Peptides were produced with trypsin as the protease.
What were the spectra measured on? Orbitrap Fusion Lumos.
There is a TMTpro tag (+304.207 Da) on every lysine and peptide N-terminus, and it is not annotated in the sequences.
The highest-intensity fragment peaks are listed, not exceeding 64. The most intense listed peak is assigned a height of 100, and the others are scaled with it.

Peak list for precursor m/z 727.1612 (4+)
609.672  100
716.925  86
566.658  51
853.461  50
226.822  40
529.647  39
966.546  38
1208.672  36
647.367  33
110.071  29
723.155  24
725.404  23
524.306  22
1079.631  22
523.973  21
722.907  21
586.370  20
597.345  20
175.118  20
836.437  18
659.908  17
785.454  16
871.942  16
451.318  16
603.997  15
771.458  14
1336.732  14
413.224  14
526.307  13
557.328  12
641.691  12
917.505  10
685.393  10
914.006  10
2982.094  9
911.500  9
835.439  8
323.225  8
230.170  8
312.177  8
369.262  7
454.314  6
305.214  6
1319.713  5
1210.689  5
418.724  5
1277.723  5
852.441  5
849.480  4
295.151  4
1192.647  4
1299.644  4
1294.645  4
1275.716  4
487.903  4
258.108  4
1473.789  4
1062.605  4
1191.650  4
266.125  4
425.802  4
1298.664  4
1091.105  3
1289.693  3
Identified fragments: 110.071 [imm H] | 175.118 [y1] | 258.108 [internal QE] | 266.125 [internal HQ] | 295.151 [y2-NH3] | 305.214 [cleaved tag] | 312.177 [y2] | 369.262 [b1++] | 413.224 [y3] | 418.724 [y7-NH3++] | 425.802 [b2++] | 454.314 [b3++] | 523.973 [b8+++] | 524.306 [b8+++ isotope] | 526.307 [y4] | 566.658 [b9+++] | 586.370 [b5++] | 597.345 [y5] | 609.672 [b10+++] | 647.367 [b11+++] | 659.908 [b6++] | 716.925 [b7++] | 722.907 [p-NH3++++] | 723.155 [p-NH3++++ isotope] | 725.404 [y6] | 785.454 [b8++] | 836.437 [y7-NH3] | 849.480 [b9++] | 853.461 [y7] | 914.006 [b10++] | 966.546 [y8] | 1062.605 [y9-NH3] | 1079.631 [y9] | 1191.650 [y10-NH3] | 1192.647 [y10-NH3 isotope] | 1208.672 [y10] | 1319.713 [y11-NH3] | 1336.732 [y11] | 1473.789 [y12]
Candidate peptides:
#1 KLGYTFNHQELLQQALTHR	0.99
Mods: only the fixed ones; Chemical formula: C119[13C]14H211N33[15N]4O35; Calculated mass: 2904.6219 Da; Error: -2.1 ppm; Bond coverage: 17 of 18; Neutral mass: 2904.616 Da; Order not shown by the fragments: Y4-T5